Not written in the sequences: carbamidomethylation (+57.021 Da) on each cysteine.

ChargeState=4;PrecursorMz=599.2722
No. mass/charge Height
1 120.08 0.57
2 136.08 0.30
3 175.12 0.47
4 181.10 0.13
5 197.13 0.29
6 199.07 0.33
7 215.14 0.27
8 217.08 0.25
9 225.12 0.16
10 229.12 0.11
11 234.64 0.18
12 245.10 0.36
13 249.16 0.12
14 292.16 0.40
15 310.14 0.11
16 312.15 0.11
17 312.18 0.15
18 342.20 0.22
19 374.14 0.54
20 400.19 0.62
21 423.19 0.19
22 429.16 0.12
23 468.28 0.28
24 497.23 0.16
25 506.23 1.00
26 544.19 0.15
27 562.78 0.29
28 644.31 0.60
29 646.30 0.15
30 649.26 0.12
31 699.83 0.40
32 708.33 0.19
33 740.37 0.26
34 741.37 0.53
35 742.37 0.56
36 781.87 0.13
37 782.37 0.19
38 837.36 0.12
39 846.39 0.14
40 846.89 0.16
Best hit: ELSEPM[+15.9949]EFQYLPDTDDRHR
Estimated confidence: 0.99
Other possibilities: none close
Molecular formula: C102H152N28O37S
Precursor mass error: +0.1 ppm
Intensity explained: 76%
Neutral mass: 2393.060 Da
Residues the ladder does not order: E1-M6, P12-D13, T14-D15
Annotation: y1 175.12 | y2 312.18 | y3 468.28 | y3²⁺ 234.64 | y4²⁺ 292.16 | y6²⁺ 400.19 | y8²⁺ 506.23 | y9²⁺ 562.78 | y10²⁺ 644.31 | y11²⁺ 708.33 | y12²⁺ 781.87 | y13²⁺ 846.39 | y8-H2O²⁺ 497.23 | y11-NH3²⁺ 699.83 | b2-H2O 225.12 | b3-H2O 312.15 | a2 215.14 | internal-SE-H2O 199.07 | internal-SE 217.08 | internal-PM[+15.9949] 245.10 | internal-EPM[+15.9949] 374.14 | internal-PDTD 429.16 | internal-PDTDD 544.19 | internal-PM[+15.9949]EFQ 649.26 | imm. F 120.08 | imm. Y 136.08 | y12²⁺ M+1 782.37 | y13²⁺ M+1 846.89

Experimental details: Sample organism: Homo sapiens. The sample was digested using trypsin. Fragmentation technique: HCD.